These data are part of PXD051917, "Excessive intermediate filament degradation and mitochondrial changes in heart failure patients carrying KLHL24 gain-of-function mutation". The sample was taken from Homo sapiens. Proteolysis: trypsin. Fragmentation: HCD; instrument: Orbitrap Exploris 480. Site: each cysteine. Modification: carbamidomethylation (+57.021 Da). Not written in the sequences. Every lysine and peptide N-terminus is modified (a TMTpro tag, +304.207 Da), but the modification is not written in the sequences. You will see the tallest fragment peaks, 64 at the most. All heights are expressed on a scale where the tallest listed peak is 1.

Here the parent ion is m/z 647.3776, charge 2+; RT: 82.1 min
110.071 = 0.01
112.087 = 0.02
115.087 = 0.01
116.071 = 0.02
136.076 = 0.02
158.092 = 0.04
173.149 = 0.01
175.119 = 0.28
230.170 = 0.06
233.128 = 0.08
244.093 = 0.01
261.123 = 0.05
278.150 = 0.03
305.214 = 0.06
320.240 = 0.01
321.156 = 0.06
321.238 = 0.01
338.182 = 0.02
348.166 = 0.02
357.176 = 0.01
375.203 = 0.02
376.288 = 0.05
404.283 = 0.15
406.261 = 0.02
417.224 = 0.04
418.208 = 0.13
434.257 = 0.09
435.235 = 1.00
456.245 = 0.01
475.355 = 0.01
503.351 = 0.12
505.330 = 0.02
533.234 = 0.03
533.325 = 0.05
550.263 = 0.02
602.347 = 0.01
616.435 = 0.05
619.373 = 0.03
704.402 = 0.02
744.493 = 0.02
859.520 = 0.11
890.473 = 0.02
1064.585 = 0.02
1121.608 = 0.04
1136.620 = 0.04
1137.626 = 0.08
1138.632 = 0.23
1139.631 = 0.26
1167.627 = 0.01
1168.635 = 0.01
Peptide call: VVIQDPYR (high, 99%)
Formula: C53[13C]7H97N13[15N]2O16; Calculated monoisotopic mass: 1292.7413 Da; Error: -0.5 ppm; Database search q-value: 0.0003; From protein: Titin (TTN, Q8WZ42); Protein's organism: Homo sapiens; Measured neutral mass: 1292.741 Da; Order not shown by the fragments: none
Peak assignments:
ion	m/z
y1	175.119
y2	338.182
y3	435.235
y4	550.263
y7	890.473
b1	404.283
b2	503.351
b3	616.435
b4	744.493
b5	859.520
y1-17	158.092
y2-17	321.156
y3-18	417.224
y3-17	418.208
y4-17	533.234
a1	376.288
a2	475.355
internal PY-28	233.128
internal QD	244.093
internal PY	261.123
internal IQD	357.176
internal VIQD	456.245
immonium R-17	112.087
immonium Y	136.076
whole tag	305.214